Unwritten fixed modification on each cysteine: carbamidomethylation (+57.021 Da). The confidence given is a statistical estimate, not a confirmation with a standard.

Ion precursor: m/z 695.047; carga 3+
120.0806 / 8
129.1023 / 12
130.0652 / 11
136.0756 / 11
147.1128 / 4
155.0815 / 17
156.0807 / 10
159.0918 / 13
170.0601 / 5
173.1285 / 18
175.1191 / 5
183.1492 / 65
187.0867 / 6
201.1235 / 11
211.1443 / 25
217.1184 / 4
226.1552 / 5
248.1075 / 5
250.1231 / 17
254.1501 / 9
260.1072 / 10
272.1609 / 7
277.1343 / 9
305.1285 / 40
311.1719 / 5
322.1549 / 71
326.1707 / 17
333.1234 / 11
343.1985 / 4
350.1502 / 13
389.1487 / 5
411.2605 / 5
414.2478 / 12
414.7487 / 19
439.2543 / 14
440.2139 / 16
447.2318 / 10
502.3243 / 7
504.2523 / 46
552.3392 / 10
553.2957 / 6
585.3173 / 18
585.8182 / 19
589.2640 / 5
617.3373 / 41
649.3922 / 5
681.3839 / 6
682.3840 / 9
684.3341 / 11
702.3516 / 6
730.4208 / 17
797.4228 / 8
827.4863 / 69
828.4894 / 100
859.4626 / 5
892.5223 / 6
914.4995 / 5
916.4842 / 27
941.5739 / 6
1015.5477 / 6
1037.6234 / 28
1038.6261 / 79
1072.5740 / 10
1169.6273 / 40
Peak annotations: 173.1285 is a2 | 175.1191 is y1 | 201.1235 is b2 | 254.1501 is b3-H2O | 272.1609 is b3 | 311.1719 is internal PGVG | 343.1985 is b4 | 389.1487 is internal AAMD | 440.2139 is internal PGVGE | 447.2318 is y4 | 504.2523 is y5 | 553.2957 is internal PGVGEI | 585.3173 is y12^2 | 585.8182 is y12^2 M+1 | 589.2640 is b6 | 617.3373 is y6 | 682.3840 is y14-H2O^2 | 684.3341 is b7-H2O | 702.3516 is b7 | 730.4208 is y7 | 797.4228 is b8-H2O | 859.4626 is y8 | 914.4995 is b9 | 916.4842 is y9 | 1015.5477 is y10 | 1072.5740 is y11 | 1169.6273 is y12
Peptide matches:
- TVAAMDLLVPGVGEIIGGSQR (confidence 99%)
Mods: none; Chemical formula: C90H155N25O29S; Matched intensity: 33%; Cleavages seen: 15 of 20; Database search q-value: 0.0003; Protein: Asparagine--tRNA ligase (asnS, A0A857DM13)

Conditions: Digestion was done with trypsin. Tandem mass spectra were obtained on Orbitrap Exploris 480 by means of HCD fragmentation.